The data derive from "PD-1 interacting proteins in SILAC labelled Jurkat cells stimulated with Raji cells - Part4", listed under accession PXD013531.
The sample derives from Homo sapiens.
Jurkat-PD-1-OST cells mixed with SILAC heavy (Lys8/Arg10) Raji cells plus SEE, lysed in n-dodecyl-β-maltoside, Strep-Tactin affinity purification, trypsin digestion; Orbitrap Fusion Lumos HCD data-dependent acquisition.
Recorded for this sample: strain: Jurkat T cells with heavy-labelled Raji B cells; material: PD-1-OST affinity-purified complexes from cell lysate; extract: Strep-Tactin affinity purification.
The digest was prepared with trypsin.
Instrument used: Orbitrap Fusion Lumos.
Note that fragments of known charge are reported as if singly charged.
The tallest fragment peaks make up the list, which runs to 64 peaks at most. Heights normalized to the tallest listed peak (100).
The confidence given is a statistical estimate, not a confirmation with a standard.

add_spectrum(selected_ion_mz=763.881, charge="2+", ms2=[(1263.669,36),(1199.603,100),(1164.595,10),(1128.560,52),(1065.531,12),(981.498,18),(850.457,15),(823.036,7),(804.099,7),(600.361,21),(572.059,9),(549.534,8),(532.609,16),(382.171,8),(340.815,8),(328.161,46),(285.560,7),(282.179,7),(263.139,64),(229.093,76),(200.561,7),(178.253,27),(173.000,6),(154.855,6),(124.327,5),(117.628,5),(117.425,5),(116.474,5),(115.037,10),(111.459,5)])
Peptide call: NNVAFMSYFLQGK(+8), probability 99%
PTMs: a heavy SILAC label on K13
Elemental formula: C64[13C]6H103N15[15N]2O19S
Monoisotopic mass: 1525.7479 Da
Matched intensity: 55%
Bonds covered: 6 of 12
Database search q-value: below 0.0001
From protein: Coatomer subunit beta' (COPB2, P35606)
Position in protein: 725-737
Protein's organism: Homo sapiens
Explained peaks: 229.09 b2; 328.16 b3; 382.17 b4-NH3; 600.36 y5; 850.46 y7; 981.50 y8; 1128.56 y9; 1199.60 y10